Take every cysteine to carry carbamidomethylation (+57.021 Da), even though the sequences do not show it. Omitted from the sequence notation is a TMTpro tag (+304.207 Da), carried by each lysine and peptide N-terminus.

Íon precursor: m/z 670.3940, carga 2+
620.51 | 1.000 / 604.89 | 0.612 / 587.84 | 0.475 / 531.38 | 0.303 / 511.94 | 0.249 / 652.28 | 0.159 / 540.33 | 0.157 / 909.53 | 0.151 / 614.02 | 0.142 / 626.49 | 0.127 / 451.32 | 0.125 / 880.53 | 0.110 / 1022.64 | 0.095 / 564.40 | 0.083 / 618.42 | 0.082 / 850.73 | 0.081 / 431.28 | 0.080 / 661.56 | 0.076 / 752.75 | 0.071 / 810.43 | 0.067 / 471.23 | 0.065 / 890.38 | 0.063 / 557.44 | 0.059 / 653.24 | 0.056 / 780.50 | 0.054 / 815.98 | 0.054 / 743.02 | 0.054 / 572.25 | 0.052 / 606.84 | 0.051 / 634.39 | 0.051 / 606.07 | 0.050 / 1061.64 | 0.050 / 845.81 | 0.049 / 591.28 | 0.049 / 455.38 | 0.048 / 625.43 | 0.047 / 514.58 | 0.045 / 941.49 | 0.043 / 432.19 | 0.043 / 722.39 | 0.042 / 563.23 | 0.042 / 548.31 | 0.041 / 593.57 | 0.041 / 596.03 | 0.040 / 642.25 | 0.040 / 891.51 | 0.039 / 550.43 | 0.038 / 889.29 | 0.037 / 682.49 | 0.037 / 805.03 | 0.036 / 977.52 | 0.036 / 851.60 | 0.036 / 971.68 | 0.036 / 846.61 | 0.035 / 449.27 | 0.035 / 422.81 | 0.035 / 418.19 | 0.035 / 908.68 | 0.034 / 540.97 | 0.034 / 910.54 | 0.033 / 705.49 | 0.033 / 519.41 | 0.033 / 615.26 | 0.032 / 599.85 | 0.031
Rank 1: LTVSGFLGEL
Confidence in the match: 0.85
Formula: C56[13C]7H103N11[15N]2O18
Calculated mass: 1338.7720 Da
Error: +1.1 ppm
Intensity explained: 10%
Backbone bonds with an ion: 6 of 9
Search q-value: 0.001
Source protein: S-arrestin (SAG, P10523)
Organism: Homo sapiens
Peak labels:
620.51 | 1.000 ? / 604.89 | 0.612 ? / 587.84 | 0.475 ? / 531.38 | 0.303 ? / 511.94 | 0.249 ? / 652.28 | 0.159 ? / 540.33 | 0.157 ? / 909.53 | 0.151 b(6) / 614.02 | 0.142 ? / 626.49 | 0.127 ? / 451.32 | 0.125 ? / 880.53 | 0.110 ? / 1022.64 | 0.095 b(7) / 564.40 | 0.083 ? / 618.42 | 0.082 b(3) / 850.73 | 0.081 ? / 431.28 | 0.080 y(4) / 661.56 | 0.076 ? / 752.75 | 0.071 ? / 810.43 | 0.067 ? / 471.23 | 0.065 ? / 890.38 | 0.063 ? / 557.44 | 0.059 ? / 653.24 | 0.056 ? / 780.50 | 0.054 ? / 815.98 | 0.054 ? / 743.02 | 0.054 ? / 572.25 | 0.052 ? / 606.84 | 0.051 ? / 634.39 | 0.051 ? / 606.07 | 0.050 ? / 1061.64 | 0.050 b(8)-H2O / 845.81 | 0.049 ? / 591.28 | 0.049 ? / 455.38 | 0.048 ? / 625.43 | 0.047 ? / 514.58 | 0.045 ? / 941.49 | 0.043 ? / 432.19 | 0.043 ? / 722.39 | 0.042 y(7) / 563.23 | 0.042 ? / 548.31 | 0.041 ? / 593.57 | 0.041 ? / 596.03 | 0.040 ? / 642.25 | 0.040 ? / 891.51 | 0.039 ? / 550.43 | 0.038 ? / 889.29 | 0.037 ? / 682.49 | 0.037 ? / 805.03 | 0.036 ? / 977.52 | 0.036 ? / 851.60 | 0.036 ? / 971.68 | 0.036 ? / 846.61 | 0.035 ? / 449.27 | 0.035 ? / 422.81 | 0.035 ? / 418.19 | 0.035 b(1) / 908.68 | 0.034 ? / 540.97 | 0.034 ? / 910.54 | 0.033 b(6) isotope / 705.49 | 0.033 b(4) / 519.41 | 0.033 b(2) / 615.26 | 0.032 ? / 599.85 | 0.031 ?

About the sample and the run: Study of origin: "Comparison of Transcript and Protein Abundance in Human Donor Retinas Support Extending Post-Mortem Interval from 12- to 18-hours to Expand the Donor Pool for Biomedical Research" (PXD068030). Species sampled: Homo sapiens. Conditions of this sample: material: retina (macular punch inferior to fovea); mixed in multiplex: post-mortem interval 12 h and 18 h, 7 donors; fraction: high pH fraction 30% acetonitrile. Digestion was done with trypsin. MS2 spectra: CID, acquired on Orbitrap Eclipse. Fragment tolerance: 0.5 m/z.